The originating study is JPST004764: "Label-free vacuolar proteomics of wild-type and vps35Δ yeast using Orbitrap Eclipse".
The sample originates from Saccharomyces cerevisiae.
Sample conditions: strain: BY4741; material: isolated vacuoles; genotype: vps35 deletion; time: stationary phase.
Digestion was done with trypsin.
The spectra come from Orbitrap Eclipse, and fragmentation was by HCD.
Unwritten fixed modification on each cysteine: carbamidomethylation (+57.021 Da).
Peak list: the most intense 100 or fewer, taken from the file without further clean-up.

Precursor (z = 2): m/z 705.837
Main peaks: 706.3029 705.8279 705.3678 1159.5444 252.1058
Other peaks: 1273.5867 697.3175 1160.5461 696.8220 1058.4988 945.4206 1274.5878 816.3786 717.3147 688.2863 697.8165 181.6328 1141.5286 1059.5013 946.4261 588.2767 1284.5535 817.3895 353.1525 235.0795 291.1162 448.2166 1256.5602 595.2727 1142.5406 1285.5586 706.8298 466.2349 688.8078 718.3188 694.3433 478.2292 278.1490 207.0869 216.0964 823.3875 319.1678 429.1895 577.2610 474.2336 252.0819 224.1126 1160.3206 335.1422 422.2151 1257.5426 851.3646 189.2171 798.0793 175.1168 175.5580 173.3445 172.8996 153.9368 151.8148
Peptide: HNTLEVENNNAR 99%
Molecular formula: C56H91N21O22; Theoretical neutral mass: 1409.6648 Da; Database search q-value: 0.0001; Protein's organism: Saccharomyces cerevisiae; Order not shown by the fragments: N9-A11
Fragment matches: 175.1168 y1 | 216.0964 internal NT | 224.1126 a2 | 235.0795 b2-NH3 | 252.1058 b2 | 335.1422 b3-H2O | 353.1525 b3 | 466.2349 b4 | 474.2336 y4 | 577.2610 b5-H2O | 588.2767 y5 | 595.2727 b5 | 694.3433 b6 | 696.8220 precursor-H2O++ | 697.3175 precursor-NH3++ | 697.8165 precursor-NH3++ iso1 | 705.8279 precursor++ | 717.3147 y6 | 718.3188 y6 iso1 | 816.3786 y7 | 817.3895 y7 iso1 | 823.3875 b7 | 945.4206 y8 | 946.4261 y8 iso1 | 1058.4988 y9 | 1059.5013 y9 iso1 | 1159.5444 y10 | 1160.5461 y10 iso1 | 1256.5602 y11-NH3 | 1273.5867 y11 | 1274.5878 y11 iso1